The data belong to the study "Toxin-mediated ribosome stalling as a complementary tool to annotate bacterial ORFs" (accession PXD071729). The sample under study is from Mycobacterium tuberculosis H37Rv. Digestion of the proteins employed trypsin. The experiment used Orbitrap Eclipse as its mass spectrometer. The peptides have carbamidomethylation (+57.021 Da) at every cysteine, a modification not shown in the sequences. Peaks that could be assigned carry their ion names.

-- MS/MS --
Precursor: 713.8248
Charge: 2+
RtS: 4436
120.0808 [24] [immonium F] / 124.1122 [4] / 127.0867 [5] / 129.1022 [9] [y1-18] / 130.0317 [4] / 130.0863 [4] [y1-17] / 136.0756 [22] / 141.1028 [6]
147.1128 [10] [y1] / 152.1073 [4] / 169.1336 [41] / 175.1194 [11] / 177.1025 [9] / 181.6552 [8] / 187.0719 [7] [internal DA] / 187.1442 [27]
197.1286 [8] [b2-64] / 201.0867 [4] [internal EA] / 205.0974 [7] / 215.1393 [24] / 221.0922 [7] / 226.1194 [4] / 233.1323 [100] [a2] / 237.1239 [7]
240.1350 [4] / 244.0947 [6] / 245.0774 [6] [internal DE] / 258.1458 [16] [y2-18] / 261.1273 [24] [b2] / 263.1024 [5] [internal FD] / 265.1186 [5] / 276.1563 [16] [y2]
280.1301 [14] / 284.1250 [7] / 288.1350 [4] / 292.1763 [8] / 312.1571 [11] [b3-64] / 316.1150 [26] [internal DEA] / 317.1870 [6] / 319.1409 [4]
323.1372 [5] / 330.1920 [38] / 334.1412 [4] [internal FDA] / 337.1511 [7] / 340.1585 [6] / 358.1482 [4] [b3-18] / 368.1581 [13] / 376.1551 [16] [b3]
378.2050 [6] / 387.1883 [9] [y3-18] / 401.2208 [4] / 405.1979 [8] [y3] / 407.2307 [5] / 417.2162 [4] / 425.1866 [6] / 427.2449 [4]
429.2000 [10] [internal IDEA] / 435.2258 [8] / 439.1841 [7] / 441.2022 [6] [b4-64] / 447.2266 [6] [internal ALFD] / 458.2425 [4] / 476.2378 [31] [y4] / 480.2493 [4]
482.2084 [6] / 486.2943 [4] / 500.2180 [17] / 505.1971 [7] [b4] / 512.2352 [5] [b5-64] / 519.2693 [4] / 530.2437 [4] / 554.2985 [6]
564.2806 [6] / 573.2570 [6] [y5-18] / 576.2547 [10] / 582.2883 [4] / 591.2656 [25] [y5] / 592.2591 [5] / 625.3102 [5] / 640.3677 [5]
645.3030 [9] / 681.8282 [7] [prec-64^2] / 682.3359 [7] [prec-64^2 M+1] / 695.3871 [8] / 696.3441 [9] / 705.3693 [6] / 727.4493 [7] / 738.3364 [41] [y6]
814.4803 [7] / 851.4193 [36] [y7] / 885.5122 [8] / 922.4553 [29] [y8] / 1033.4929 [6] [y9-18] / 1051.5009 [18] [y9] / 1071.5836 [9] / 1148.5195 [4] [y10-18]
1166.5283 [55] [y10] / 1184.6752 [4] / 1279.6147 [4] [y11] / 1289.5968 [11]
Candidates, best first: {"M(ox)IDEALFDAEEK": 0.99}
Mods: oxidation on M1
Calculated mass: 1425.6334 Da
Precursor error: +1.2 ppm
Bond coverage: 11 of 11
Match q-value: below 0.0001
Protein's organism: Mycobacterium tuberculosis
Neutral mass: 1425.635 Da
Order taken from the database: none
Likely also present: QDLGEASPLGIATR, 2+, precursor 714.38. Ions: 175.1194 (y1), 244.0947 (b2), 727.4493 (y7), 814.4803 (y8), 1071.5836 (y11), 1184.6752 (y12)